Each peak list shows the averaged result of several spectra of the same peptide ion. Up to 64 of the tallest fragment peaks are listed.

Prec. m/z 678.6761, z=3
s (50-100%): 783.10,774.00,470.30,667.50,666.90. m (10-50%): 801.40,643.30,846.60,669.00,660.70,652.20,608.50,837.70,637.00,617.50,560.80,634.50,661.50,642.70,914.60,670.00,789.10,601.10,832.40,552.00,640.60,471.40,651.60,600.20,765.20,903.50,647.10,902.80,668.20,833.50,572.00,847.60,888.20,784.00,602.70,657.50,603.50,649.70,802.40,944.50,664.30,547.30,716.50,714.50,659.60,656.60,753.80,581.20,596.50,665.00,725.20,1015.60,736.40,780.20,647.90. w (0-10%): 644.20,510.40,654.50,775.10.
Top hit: DNLDSHLSHTLSEDPLIK - high
Mods: none; Backbone bonds with an ion: 9 of 17; Protein match: Heat shock protein 70 homolog lhs1 (SPAC1F5.06, Q10061); Protein positions: 740-757; Taxon: Schizosaccharomyces pombe; Order not fixed by the main ion series: D1-L3, S5-H9, E13-D14, P15-L16
What each peak is: 470.30 is y4, 471.40 is y4 13C, 510.40 is b9(2+), 560.80 is b10(2+), 617.50 is b11(2+), 660.70 is b12(2+), 714.50 is y6, 774.00 is b14-H2O(2+), 783.10 is b14(2+), 789.10 is y14(2+), 801.40 is y7, 802.40 is y7 13C, 846.60 is y15(2+), 888.20 is b16(2+), 914.60 is y8, 944.50 is b17(2+), 1015.60 is y9

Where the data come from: The biological source of the sample is Schizosaccharomyces pombe. Fragmentation = CID. Expect fragment mass errors of up to 0.5 m/z.